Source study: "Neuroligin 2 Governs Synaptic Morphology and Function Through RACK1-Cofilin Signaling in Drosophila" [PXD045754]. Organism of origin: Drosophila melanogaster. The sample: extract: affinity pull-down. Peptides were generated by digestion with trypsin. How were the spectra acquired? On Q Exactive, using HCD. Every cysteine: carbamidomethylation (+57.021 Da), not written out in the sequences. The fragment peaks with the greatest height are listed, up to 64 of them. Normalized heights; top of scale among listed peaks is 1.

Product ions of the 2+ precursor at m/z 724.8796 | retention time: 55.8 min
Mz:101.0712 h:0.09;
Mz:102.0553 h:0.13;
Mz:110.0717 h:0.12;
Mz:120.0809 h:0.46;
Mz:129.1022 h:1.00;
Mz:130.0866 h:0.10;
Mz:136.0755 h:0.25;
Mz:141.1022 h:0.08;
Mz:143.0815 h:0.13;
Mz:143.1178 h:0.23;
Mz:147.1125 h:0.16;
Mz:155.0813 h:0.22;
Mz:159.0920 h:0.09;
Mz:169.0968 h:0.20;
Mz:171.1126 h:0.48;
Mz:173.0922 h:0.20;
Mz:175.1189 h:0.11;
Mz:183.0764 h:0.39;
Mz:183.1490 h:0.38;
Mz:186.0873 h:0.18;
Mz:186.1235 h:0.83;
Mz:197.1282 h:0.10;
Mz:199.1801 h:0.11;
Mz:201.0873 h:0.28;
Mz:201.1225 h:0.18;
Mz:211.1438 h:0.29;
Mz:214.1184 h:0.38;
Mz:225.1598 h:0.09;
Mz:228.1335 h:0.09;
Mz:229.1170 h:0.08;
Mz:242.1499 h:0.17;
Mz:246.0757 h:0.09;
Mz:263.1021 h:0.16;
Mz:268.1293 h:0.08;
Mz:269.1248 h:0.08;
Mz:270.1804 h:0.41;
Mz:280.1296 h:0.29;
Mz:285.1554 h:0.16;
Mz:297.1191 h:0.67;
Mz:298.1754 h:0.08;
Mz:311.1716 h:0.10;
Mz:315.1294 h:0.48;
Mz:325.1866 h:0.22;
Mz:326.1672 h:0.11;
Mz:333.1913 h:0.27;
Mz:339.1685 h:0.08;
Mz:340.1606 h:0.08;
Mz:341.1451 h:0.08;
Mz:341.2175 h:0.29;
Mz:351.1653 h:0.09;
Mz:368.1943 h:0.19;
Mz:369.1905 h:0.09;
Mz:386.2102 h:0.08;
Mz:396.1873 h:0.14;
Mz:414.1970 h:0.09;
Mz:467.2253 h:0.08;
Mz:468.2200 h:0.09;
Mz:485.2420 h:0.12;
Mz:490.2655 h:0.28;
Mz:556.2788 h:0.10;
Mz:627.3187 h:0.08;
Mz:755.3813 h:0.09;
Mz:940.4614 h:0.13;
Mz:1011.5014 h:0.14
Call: EANVAAAFGKPINF
P(correct): 0.99
Modifications: none
Chemical formula: C67H101N17O19
Calculated mass: 1447.7460 Da
Mass error: -0.9 ppm
Intensity explained: 39%
Cleavages seen: 8 of 13
From protein: Dihydrolipoyl dehydrogenase (Dld, Q9VVL7)
Protein positions: 491-504
Taxon: Drosophila melanogaster
Measured neutral mass: 1447.745 Da
Stretches of unproven order: E1-A2, F8-K10, P11-I12, N13-F14
Assigned peaks:
y(2) 280.1296
y(4) 490.2655
b(2) 201.0873
b(3) 315.1294
b(4) 414.1970
b(5) 485.2420
b(6) 556.2788
b(7) 627.3187
y(2)-17 263.1021
b(2)-18 183.0764
b(3)-18 297.1191
b(4)-18 396.1873
b(5)-18 467.2253
a(1) 102.0553
a(2) 173.0922
int AAA 214.1184
int VAA 242.1499
int ANV 285.1554
int PIN 325.1866
int FGK 333.1913
Imm-F 120.0809